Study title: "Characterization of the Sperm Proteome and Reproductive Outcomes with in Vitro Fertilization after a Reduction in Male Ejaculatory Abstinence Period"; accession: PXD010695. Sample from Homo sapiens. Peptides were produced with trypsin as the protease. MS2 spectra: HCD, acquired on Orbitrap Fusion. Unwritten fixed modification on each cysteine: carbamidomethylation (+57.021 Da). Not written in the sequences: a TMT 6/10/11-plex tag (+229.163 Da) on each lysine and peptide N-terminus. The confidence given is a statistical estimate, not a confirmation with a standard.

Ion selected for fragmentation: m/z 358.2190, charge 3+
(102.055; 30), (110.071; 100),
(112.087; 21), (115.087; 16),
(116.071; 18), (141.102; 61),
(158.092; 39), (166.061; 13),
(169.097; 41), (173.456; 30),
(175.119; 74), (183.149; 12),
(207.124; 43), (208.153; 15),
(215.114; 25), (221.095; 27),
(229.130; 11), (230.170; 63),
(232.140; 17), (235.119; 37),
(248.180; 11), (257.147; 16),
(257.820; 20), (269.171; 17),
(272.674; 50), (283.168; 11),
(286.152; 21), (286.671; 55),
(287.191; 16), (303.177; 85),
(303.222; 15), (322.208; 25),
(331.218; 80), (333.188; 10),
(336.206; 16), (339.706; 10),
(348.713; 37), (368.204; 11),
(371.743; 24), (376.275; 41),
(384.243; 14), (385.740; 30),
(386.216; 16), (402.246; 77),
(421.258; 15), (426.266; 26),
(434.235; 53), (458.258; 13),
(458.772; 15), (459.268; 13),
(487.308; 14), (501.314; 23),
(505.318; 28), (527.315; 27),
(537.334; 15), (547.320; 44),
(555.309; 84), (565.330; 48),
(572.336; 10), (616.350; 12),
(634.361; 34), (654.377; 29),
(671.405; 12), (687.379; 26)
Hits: {"RGEVVAGR": "99%"}
Precursor mass error: -0.0 ppm; Intensity explained: 40%; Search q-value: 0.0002; Order taken from the database: G2-E3
Identified fragments: 102.055 [E immonium]; 112.087 [R-NH3 immonium]; 158.092 [y1-NH3+]; 175.119 [y1+]; 215.114 [y2-NH3+]; 230.170 [tag ion]; 232.140 [y2+]; 286.152 [y3-NH3+]; 286.671 [b3++]; 303.177 [y3+]; 336.206 [b4++]; 385.740 [b5++]; 402.246 [y4+]; 421.258 [b6++]; 426.266 [b2-NH3+]; 501.314 [y5+]; 555.309 [b3-NH3+]; 572.336 [b3+]; 654.377 [b4-NH3+]; 671.405 [b4+]; 687.379 [y7+]